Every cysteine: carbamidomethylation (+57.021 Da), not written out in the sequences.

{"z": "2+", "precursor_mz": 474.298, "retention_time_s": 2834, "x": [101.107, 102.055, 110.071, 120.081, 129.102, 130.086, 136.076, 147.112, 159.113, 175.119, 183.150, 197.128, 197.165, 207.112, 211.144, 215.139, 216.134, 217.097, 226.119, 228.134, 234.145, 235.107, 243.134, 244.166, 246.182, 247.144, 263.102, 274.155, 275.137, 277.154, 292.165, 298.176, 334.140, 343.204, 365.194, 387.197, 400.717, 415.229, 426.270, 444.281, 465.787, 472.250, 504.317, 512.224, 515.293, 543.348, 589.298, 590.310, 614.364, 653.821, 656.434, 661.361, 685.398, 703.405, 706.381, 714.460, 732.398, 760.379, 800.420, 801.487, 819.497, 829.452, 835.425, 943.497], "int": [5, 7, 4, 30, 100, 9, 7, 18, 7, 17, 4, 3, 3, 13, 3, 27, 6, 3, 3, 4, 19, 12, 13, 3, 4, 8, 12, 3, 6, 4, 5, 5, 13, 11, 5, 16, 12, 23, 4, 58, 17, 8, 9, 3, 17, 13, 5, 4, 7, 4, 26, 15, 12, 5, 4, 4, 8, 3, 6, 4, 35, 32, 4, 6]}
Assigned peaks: a1 (101.107), y1-H2O (129.102), y1-NH3 (130.086), imm. Y (136.076), y1 (147.112), y2-H2O (216.134), y2 (234.145), b2-H2O (274.155), b2-NH3 (275.137), b2 (292.165), PLS internal (298.176), y4-H2O (426.270), y4 (444.281), precursor-NH3++ (465.787), b4 (504.317), y5 (543.348), y6 (656.434), b6 (714.460), b7 (801.487), y7 (819.497)
Leading candidate: KYLVPLSK, probability 0.99
Chemical formula: C46H78N10O11
Intensity explained: 47%
Bonds covered: 6 of 7
From protein: DNA-directed RNA polymerase subunit beta' (rpoC, A0A139L2T7)
Protein positions: 1179-1186
Taxon: Bacteroides intestinalis
Neutral mass: 946.581 Da

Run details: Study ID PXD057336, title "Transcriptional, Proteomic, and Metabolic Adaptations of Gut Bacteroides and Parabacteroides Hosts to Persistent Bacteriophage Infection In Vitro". Proteolysis was carried out with trypsin. Instrument = Orbitrap Exploris 480; fragmentation = HCD.